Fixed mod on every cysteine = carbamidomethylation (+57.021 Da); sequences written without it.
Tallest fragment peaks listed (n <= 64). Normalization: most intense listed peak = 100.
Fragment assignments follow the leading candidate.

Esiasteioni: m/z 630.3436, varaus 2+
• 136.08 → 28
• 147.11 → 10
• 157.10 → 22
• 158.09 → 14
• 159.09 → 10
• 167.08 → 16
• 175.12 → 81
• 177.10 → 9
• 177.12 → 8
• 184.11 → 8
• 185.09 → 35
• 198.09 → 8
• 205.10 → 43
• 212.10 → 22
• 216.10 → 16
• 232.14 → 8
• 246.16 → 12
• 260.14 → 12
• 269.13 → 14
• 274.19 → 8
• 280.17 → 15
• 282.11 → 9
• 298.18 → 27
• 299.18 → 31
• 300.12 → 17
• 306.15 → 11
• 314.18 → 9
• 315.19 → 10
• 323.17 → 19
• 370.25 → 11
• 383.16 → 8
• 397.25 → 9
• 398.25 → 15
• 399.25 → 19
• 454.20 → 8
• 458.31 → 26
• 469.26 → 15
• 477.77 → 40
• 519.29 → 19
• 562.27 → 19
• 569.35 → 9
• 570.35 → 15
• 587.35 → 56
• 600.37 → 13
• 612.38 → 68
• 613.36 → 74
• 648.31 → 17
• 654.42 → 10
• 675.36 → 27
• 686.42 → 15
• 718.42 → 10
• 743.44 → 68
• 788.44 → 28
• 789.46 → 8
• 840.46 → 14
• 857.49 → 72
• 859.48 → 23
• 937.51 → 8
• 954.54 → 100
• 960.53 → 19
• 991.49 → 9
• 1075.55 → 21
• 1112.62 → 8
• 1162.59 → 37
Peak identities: y1 +R = 175.12; y2 +V = 274.19; y4 +AL = 458.31; y5 +E = 587.35; y6 +V = 686.42; y7 +G = 743.44; y8 +N = 857.49; y9 +P = 954.54; y9 2+ = 477.77; y11 +GT = 1112.62; b2 +FG = 205.10; b3 +T = 306.15; y1-NH3 = 158.09; y8-NH3 = 840.46; y9-NH3 = 937.51; y9-NH3 2+ = 469.26; y10-H2O 2+ = 519.29; a2 = 177.10; internal GV = 157.10; internal PN-CO = 184.11; internal PN = 212.10; internal PNG = 269.13
Peptide: FGTPNGVEALVR
Confidence in the match: confident, 99%
Could also be: n/a
Mods: none | Elemental formula: C56H90N16O17 | Calculated mass: 1258.6670 Da | Explained intensity: 46% | Backbone bonds with an ion: 10 of 11 | Taxon: Bombyx mori | Order not shown by the fragments: A9-L10

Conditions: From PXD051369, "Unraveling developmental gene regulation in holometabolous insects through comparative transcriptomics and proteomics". The sample derives from Bombyx mori. Conditions of this sample: material: whole animal; time: pupa, day 3 post-pupation; stage: pupa. The peptides result from digestion with trypsin. Data were collected with HCD fragmentation on Orbitrap Exploris 480.